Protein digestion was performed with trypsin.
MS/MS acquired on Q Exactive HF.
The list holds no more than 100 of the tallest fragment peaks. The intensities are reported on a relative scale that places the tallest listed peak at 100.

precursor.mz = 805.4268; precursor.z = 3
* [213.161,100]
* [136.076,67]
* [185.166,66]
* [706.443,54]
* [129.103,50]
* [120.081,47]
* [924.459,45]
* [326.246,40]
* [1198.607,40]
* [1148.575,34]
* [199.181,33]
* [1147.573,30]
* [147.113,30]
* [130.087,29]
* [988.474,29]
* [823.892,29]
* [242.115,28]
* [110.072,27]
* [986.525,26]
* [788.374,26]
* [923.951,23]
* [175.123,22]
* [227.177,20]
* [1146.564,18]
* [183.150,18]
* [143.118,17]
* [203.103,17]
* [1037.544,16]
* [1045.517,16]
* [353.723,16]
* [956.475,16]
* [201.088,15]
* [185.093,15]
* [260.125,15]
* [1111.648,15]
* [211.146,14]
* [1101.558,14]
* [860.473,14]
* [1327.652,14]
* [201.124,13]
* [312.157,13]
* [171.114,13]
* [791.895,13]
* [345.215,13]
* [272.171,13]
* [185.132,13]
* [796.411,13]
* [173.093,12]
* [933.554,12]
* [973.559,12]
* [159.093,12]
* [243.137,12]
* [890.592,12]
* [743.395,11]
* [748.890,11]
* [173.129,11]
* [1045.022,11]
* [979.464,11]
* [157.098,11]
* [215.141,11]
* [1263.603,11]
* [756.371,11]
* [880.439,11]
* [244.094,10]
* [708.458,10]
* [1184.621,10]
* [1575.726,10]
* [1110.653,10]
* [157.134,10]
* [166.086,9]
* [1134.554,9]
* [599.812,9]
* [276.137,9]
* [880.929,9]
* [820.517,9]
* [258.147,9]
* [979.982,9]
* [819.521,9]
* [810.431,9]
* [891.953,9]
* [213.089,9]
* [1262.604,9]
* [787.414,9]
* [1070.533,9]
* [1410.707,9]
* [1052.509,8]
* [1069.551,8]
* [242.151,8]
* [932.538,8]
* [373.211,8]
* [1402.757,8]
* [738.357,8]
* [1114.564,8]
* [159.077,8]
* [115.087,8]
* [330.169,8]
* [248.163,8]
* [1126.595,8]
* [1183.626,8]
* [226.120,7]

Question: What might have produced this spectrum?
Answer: VLLIESLATM[+15.9949]EPDSRPELQEK, probability 0.99

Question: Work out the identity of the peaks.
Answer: y1-H2O 129.103; y1-NH3 130.087; y1 147.113; a2 185.166; b2 213.161; y2-H2O 258.147; internal-IES-H2O 312.157; b3 326.246; internal-IES 330.169; internal-SLAT 373.211; y10++ 599.812; y6 743.395; y13-CH4SO++ 756.371; y13++ 788.374; y14-CH4SO++ 791.895; y14++ 823.892; y15++ 880.439; y16-CH4SO++ 891.953; y16++ 923.951; y16++ M+1 924.459; y17-CH4SO++ 956.475; y17-H2O++ 979.464; y8 986.525; y17++ 988.474; y18++ 1045.022; y18++ M+1 1045.517; y9 1101.558; y10 1198.607; y11 1327.652; b13-H2O 1410.707; y13 1575.726

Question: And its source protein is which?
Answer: Proteasome adapter and scaffold protein ECM29 (ECPAS, Q5VYK3), residues 1813 to 1833.

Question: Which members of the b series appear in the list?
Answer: b2 and b3.

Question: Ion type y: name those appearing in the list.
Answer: y1, y6, y8, y9, y10, y11, y13, y14, y15, y16, y17 and y18.

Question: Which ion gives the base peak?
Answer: m/z 213.161 is due to b2, that is, the first 2 residues (VL), charge 1+.